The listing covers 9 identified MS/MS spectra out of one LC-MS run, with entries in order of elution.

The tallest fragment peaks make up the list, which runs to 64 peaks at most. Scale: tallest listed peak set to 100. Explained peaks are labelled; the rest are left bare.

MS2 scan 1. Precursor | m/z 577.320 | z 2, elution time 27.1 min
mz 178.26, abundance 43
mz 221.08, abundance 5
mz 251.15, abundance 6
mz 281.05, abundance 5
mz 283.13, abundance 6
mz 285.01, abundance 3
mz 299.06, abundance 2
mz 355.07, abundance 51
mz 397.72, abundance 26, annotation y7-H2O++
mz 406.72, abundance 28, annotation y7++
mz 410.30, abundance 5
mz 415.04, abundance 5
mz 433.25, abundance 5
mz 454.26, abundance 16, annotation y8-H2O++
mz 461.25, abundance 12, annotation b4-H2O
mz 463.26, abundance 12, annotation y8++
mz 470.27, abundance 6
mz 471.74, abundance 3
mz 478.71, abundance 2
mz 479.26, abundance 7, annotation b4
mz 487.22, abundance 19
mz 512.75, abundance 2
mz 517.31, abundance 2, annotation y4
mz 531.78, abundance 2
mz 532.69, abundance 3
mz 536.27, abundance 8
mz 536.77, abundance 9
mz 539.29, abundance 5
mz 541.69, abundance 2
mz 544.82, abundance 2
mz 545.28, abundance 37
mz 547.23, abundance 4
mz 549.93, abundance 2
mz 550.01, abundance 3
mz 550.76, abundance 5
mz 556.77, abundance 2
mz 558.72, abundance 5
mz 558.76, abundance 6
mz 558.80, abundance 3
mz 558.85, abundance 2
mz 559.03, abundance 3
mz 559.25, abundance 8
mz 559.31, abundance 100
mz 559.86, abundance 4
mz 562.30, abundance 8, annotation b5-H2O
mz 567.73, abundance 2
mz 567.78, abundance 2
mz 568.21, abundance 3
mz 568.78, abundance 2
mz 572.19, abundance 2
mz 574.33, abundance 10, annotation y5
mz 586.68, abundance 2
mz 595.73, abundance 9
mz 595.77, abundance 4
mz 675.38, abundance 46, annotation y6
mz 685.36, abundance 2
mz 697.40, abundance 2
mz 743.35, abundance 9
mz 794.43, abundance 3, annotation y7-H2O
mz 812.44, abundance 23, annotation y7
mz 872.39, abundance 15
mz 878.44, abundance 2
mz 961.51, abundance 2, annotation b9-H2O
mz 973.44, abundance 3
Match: EVIHTGTLQR [0.99]
Formula: C49H84N16O16

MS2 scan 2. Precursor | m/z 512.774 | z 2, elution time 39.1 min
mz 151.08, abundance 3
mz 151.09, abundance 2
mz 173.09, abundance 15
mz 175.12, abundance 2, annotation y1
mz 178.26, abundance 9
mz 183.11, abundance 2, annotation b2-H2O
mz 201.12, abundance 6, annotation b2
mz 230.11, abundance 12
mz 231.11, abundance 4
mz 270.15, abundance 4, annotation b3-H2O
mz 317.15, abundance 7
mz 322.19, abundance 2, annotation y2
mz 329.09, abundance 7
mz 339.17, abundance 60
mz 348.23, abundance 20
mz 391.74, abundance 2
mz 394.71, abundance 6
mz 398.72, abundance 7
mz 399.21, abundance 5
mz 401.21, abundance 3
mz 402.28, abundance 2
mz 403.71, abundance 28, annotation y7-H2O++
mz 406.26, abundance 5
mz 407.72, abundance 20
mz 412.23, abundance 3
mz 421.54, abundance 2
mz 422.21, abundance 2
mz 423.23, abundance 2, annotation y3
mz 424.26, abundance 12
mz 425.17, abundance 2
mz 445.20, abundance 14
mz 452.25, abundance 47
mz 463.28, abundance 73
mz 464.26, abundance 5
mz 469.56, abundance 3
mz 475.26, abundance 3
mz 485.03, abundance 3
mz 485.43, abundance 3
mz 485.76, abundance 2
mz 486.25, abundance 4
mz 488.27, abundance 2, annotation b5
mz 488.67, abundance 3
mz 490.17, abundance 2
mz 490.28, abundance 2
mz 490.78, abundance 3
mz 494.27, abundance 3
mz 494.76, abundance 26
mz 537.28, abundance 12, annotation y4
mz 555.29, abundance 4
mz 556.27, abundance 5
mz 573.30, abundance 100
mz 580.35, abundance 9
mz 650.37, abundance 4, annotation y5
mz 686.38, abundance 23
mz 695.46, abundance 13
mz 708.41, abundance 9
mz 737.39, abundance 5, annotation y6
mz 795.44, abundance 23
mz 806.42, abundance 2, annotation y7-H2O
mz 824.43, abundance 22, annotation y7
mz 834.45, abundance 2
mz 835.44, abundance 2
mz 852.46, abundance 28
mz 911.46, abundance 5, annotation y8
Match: ISSSLNTFR [0.90]
Formula: C44H73N13O15

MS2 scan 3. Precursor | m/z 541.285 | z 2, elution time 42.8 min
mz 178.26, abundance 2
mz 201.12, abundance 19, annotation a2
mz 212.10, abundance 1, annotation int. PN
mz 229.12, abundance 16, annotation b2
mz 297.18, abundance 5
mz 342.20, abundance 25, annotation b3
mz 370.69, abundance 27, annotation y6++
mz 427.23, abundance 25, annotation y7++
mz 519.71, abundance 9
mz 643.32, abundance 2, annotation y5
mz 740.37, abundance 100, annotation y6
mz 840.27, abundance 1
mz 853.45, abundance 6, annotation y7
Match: DIIPNPQER [0.90]
Formula: C46H76N14O16

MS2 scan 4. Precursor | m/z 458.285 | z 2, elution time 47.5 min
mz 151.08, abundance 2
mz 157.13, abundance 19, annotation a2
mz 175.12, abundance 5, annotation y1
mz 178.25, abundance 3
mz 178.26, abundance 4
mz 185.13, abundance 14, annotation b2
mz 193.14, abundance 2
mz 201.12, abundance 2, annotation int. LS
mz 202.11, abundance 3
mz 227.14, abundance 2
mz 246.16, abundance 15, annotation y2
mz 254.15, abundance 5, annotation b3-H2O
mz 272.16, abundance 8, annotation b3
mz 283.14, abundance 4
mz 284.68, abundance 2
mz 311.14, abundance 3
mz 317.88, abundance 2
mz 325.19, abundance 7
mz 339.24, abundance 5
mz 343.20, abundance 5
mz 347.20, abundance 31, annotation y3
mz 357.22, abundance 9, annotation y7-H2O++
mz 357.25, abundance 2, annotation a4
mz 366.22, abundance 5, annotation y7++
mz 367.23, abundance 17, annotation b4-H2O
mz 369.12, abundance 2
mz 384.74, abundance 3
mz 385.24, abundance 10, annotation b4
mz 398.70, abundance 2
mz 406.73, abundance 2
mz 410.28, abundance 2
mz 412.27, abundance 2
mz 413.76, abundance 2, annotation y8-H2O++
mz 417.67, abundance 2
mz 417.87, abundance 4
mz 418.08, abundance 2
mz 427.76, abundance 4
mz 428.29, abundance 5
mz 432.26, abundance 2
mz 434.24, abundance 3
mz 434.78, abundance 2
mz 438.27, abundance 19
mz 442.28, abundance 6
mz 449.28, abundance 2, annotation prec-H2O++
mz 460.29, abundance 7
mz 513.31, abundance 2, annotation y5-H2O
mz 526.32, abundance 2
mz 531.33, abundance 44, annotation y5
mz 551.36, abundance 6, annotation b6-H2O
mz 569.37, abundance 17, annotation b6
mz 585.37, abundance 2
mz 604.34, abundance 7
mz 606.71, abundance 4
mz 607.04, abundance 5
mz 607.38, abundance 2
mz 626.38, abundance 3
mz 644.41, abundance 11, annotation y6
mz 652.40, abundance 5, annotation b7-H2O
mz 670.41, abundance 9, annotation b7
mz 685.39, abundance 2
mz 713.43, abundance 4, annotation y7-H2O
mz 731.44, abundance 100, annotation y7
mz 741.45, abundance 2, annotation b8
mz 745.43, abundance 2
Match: ALSLIATAR [0.85] or ALSLAITAR [0.10]
The order of two neighbouring residues is in doubt.
Formula: C40H74N12O12

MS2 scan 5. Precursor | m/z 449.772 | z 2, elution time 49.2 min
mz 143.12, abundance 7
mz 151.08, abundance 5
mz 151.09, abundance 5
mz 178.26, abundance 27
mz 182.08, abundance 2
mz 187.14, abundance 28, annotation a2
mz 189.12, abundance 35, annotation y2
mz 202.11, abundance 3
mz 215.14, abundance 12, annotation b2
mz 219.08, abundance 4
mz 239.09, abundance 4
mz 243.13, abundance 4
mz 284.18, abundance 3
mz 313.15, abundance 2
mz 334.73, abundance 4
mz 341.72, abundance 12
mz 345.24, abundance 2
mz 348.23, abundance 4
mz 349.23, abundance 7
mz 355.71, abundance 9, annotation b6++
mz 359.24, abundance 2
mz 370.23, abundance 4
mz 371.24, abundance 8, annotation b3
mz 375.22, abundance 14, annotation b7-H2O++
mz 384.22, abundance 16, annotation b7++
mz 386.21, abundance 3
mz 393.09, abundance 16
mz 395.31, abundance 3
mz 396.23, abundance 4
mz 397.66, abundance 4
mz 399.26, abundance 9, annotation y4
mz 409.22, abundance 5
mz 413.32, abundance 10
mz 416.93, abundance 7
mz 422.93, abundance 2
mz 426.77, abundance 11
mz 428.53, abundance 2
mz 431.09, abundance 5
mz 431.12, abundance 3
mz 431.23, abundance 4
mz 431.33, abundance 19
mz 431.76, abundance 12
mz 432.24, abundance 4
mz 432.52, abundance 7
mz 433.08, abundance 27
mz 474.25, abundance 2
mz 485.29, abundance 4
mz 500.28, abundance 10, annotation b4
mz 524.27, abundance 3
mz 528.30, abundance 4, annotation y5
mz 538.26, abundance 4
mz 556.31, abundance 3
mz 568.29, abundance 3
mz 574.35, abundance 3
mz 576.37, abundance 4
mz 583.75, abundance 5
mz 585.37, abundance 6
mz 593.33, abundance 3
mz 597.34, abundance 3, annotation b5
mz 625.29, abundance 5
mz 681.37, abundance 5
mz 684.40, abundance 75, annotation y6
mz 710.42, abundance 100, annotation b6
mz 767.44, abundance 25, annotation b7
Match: TIREPLGL [0.99]
Formula: C40H71N11O12

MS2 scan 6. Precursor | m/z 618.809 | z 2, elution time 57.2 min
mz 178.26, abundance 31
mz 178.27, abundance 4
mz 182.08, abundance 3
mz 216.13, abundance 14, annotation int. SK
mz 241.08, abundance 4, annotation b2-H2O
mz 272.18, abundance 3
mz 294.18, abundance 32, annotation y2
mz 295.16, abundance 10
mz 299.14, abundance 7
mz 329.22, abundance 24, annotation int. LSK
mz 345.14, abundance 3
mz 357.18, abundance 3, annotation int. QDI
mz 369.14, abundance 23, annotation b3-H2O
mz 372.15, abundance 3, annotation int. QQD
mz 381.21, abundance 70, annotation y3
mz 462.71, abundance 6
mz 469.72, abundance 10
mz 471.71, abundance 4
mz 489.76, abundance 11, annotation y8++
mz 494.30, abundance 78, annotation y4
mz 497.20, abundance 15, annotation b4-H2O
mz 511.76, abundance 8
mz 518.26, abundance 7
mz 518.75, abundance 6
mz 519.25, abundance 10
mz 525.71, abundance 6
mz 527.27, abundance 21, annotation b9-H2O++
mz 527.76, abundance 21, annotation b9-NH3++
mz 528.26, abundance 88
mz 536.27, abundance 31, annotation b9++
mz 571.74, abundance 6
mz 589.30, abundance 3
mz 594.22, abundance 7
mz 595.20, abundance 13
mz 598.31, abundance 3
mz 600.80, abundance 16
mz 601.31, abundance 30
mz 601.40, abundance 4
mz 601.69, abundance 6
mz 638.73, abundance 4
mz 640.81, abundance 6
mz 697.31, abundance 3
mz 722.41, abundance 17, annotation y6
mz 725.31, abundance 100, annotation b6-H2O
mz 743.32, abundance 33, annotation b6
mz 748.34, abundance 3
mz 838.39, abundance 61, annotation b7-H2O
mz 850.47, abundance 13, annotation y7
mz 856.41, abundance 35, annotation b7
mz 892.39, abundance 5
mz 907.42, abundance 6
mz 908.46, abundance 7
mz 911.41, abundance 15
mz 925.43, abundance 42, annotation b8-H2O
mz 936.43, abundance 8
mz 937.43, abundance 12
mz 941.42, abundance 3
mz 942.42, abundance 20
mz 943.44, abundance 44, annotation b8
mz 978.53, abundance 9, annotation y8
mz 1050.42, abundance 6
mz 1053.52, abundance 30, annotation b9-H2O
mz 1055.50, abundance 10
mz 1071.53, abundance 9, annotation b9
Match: EEQQDILSKF [0.99]
Formula: C54H85N13O20

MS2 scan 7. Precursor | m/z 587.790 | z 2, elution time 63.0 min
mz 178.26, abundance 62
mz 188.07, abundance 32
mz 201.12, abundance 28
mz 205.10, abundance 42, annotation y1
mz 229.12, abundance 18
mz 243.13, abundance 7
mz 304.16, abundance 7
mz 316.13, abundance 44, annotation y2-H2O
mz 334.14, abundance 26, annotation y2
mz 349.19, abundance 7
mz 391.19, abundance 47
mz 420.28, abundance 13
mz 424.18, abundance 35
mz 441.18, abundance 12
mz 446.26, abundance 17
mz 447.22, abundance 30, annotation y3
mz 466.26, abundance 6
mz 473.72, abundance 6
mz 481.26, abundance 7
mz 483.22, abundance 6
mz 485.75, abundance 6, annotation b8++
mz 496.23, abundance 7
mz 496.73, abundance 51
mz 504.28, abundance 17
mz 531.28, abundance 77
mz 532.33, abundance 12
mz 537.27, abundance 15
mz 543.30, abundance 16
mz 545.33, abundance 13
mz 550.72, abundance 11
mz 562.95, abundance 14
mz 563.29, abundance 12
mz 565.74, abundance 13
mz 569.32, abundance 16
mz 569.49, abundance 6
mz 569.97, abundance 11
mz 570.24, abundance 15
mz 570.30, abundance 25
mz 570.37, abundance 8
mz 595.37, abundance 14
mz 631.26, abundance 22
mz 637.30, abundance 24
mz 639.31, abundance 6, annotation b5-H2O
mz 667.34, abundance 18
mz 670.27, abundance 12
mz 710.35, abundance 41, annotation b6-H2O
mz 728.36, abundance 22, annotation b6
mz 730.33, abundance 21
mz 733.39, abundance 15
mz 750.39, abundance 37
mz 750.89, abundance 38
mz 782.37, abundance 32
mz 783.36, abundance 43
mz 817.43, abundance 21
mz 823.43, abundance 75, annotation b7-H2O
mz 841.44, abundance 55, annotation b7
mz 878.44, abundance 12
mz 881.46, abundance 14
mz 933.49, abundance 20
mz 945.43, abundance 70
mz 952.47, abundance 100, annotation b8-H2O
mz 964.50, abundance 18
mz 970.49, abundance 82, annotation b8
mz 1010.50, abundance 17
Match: EEERLALEW [0.90]
Formula: C52H79N13O18
Another precursor seems to contribute: DLYDYISER, charge 2, m/z 587.27; its peaks: 229.12: b2; 304.16: y2; 391.19: y3; 504.28: y4; 667.34: y5; 670.27: b5; 782.37: y6; 783.36: b6; 945.43: y7

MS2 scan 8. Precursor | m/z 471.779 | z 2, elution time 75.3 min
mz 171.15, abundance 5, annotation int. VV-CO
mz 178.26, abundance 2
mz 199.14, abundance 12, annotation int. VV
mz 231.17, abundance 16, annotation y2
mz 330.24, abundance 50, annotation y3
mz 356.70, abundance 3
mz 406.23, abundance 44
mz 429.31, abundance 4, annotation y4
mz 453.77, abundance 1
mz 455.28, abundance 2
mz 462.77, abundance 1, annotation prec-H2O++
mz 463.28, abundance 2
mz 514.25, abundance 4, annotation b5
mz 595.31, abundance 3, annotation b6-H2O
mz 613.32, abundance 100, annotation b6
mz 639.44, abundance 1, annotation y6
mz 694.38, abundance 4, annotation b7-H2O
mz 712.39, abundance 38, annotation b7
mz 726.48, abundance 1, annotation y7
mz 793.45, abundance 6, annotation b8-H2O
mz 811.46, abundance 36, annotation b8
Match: SESPIVVVL [0.99]
Formula: C43H75N9O14

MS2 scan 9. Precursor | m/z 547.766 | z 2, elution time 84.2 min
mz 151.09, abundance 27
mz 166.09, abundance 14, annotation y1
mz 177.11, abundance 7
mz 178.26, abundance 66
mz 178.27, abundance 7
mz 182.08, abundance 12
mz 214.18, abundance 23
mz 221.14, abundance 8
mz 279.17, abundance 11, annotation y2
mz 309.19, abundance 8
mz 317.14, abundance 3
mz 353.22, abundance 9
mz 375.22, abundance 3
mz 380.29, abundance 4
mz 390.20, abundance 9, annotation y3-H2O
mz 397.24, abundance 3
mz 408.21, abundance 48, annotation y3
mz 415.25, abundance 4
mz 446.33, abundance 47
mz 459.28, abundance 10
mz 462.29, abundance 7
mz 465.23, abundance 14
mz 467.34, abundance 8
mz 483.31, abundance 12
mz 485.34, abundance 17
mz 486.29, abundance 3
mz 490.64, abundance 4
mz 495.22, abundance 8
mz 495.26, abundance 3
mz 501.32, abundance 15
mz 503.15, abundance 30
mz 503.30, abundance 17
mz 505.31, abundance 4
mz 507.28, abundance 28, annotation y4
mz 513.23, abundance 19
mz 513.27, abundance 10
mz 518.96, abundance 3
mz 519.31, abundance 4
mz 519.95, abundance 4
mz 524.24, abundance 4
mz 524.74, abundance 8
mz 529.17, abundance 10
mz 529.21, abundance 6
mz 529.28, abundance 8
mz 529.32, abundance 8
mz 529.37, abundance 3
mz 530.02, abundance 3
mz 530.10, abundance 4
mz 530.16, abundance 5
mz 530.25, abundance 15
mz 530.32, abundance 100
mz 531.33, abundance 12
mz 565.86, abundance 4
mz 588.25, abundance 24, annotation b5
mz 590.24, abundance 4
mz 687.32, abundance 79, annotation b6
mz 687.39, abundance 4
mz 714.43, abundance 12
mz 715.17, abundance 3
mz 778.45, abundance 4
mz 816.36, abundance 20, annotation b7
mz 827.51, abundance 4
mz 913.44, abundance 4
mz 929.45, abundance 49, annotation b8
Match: TEEDIVELF [0.98]
Formula: C49H75N9O19

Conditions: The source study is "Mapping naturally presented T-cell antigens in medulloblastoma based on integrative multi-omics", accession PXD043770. Species of origin: Homo sapiens. Experimental condition: material: brain tumor tissue; clinical group: medulloblastoma; extract: HLA class I immunoprecipitation (W6/32). These peptides were analyzed without prior protease digestion. The peptide ions were fragmented by CID; the mass spectrometer was Orbitrap Fusion Lumos.